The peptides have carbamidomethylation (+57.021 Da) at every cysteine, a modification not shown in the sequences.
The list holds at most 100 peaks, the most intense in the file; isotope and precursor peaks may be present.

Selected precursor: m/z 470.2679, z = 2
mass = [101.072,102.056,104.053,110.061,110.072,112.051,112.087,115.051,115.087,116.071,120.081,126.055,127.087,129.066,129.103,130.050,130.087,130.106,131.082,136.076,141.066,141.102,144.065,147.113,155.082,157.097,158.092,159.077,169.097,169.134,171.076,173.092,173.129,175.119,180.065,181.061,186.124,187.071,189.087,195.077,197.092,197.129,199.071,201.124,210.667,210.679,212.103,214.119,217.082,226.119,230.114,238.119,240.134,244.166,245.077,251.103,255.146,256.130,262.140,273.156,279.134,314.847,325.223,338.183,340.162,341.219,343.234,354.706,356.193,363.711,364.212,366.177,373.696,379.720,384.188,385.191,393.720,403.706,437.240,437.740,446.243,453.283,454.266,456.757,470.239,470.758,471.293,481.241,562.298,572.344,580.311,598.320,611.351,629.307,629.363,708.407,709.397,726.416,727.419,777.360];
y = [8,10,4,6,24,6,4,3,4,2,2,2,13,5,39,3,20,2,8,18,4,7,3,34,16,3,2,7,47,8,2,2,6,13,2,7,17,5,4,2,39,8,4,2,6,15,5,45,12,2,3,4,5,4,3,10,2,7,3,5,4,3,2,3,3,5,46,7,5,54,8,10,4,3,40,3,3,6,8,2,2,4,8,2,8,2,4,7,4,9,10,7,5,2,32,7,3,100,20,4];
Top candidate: VNPGTQPVK
Probability: 99%
PTMs: none; Formula: C41H70N12O13; Explained intensity: 64%; Bond coverage: 5 of 8; Protein: Ras-related protein Rab-1A (BOX15_Mlig021247g1, A0A267FMH2); Location: 188-196; Species: Macrostomum lignano; Precursor neutral mass: 938.521 Da; Stretches of unproven order: V1-N2, T5-Q6, P7-V8
Ions assigned: Q immonium (101.072), int. PG-CO (127.087), y1-H2O (129.103), y1-NH3 (130.087), y1-H2O isotope (130.106), int. GT-CO (131.082), int. GT-H2O (141.066), y1 (147.113), int. PG (155.082), int. GT (159.077), int. PV-CO (169.134), a2 (186.124), b2-NH3 (197.092), int. PV (197.129), int. NP (212.103), b2 (214.119), int. QP (226.119), int. TQ (230.114), int. PGT-H2O (238.119), int. PGT (256.130), y3-H2O (325.223), y3 (343.234), y7-H2O^2+ (354.706), y7^2+ (363.711), y7^2+ isotope (364.212), int. PGTQ (384.188), int. PGTQ isotope (385.191), y4-H2O (453.283), y4-NH3 (454.266), int. PGTQP (481.241), y5 (572.344), int. PGTQPV (580.311), y6-H2O (611.351), y6 (629.363), y7-H2O (708.407), y7 (726.416), y7 isotope (727.419)

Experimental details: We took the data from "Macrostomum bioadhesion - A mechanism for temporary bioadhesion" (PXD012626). Taxon: Macrostomum lignano. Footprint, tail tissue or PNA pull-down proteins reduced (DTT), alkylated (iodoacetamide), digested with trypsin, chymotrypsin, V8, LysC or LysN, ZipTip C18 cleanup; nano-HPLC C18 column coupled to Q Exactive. Proteins were subjected to digestion with trypsin. The measurements used Q Exactive as the mass spectrometer and HCD for fragmentation.